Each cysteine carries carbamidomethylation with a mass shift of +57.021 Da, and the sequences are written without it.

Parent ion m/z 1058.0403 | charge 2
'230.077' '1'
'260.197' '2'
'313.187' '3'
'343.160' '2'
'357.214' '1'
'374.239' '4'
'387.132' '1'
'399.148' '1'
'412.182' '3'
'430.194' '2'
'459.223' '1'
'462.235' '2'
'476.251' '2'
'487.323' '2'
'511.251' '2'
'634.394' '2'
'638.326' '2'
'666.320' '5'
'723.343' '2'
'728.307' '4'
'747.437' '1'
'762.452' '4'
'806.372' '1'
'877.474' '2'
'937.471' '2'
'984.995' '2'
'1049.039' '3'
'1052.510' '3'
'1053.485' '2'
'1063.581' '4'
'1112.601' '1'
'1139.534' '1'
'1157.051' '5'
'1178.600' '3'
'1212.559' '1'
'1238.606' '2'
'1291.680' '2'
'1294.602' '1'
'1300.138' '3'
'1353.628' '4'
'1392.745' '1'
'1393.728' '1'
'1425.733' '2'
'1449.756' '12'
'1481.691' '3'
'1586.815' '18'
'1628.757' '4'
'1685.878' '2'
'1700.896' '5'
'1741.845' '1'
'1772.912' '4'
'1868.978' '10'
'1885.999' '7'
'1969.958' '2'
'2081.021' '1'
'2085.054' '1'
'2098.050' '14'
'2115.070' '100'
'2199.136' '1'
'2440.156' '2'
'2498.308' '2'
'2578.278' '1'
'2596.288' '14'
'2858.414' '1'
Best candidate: NDLSVHGTLDSVDQFLNLK - confident, 99%
Modified residues: none
Formula: C92H147N25O32
Calculated mass: 2114.0644 Da
Cleavages seen: 17 of 18
Source protein: U6 snRNA-associated Sm-like protein LSm2 (NEMVEDRAFT_v1g172574, A7SNR1)
Species: Nematostella vectensis
Precursor neutral mass: 2114.066 Da
Stretches of unproven order: N1-D2
Matched peaks:
260.197  y2+
374.239  y3+
487.323  y4+
634.394  y5+
762.452  y6+
877.474  y7+
1063.581  y9+
1178.600  y10+
1291.680  y11+
1392.745  y12+
1449.756  y13+
1586.815  y14+
1685.878  y15+
1772.912  y16+
1885.999  y17+
230.077  b2+
343.160  b3+
430.194  b4+
666.320  b6+
723.343  b7+
937.471  b9+
1052.510  b10+
1139.534  b11+
1238.606  b12+
1353.628  b13+
1481.691  b14+
1628.757  b15+
1741.845  b16+
984.995  b18++
357.214  y3-NH3+
1868.978  y17-NH3+
412.182  b4-H2O+
511.251  b5-H2O+
806.372  b8-H2O+
638.326  a6+
1049.039  precursor-H2O++
2115.070  precursor+

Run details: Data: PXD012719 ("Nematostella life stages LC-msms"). Species sampled: Nematostella vectensis. The digesting enzyme was trypsin. Acquisition instrument: Q Exactive. Where isotope peaks gave a fragment's charge, it was converted to its singly charged m/z.